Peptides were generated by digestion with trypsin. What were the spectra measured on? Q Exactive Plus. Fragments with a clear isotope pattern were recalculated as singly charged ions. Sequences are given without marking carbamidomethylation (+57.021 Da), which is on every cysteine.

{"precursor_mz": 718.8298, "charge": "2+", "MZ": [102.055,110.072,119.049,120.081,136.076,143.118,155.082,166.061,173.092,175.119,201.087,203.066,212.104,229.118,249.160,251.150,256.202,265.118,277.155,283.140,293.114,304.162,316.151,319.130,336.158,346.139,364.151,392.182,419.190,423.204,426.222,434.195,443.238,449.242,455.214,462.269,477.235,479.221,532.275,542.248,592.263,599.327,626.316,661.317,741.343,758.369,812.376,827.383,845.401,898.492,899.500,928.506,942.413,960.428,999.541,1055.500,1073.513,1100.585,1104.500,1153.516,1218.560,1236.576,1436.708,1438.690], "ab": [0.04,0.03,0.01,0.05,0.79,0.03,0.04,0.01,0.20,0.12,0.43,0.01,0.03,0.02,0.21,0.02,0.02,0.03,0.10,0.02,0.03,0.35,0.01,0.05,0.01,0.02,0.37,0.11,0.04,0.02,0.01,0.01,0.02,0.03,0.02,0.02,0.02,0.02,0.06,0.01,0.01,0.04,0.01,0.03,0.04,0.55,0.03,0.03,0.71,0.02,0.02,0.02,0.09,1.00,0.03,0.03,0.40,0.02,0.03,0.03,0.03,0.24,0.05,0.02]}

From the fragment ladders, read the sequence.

The precursor appears at m/z 718.8298 with charge 2+; its neutral mass is 1435.645 Da.

y-ion ladder, read starting at the C-terminus, from H2O plus a proton (19.018):
y1 175.119: +156.101 = R
y2 304.162: +129.043 = E
y3 419.190: +115.028 = D
y4 532.275: +113.085 = L/I
y5 661.317: +129.042 = E
y6 758.369: +97.052 = P
y7 845.401: +87.032 = S
y8 960.428: +115.027 = D
y9 1073.513: +113.085 = L/I
y10 1236.576: +163.063 = Y
Mass difference, last y ion to MH+: 200.08 = a gap consistent with A + E

With a proton (1.007) as the starting point, the b ladder from the N-terminus reads:
b2 201.087: +200.080 = a gap consistent with A + E
b3 364.151: +163.064 = Y
b4 477.235: +113.084 = L/I
b5 592.263: +115.028 = D

Combined: [200.080 Da]YLDSPELDER. These steps give only the mass of each gap. Leu and Ile weigh the same, so both are written L.

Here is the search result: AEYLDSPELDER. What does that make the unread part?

AE weighs 200.080, for the gap of 200.080.
Peptide mass: 1435.647 Da (calculated).

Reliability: confident
Ion assignments:
102.06,imm. E
136.08,imm. Y
173.09,a2
175.12,y1
201.09,b2
203.07,DS internal
229.12,LD internal
249.16,YL-CO internal
265.12,EY-CO internal
277.16,YL internal
293.11,EY internal
304.16,y2
316.15,LDS internal
336.16,a3
346.14,b3-H2O
364.15,b3
392.18,YLD internal
419.19,y3
423.20,y7++
449.24,a4
455.21,PELD internal
477.24,b4
532.28,y4
592.26,b5
661.32,y5
741.34,y6-NH3
758.37,y6
827.38,y7-H2O
845.40,y7
942.41,y8-H2O
960.43,y8
1055.50,y9-H2O
1073.51,y9
1218.56,y10-H2O
1236.58,y10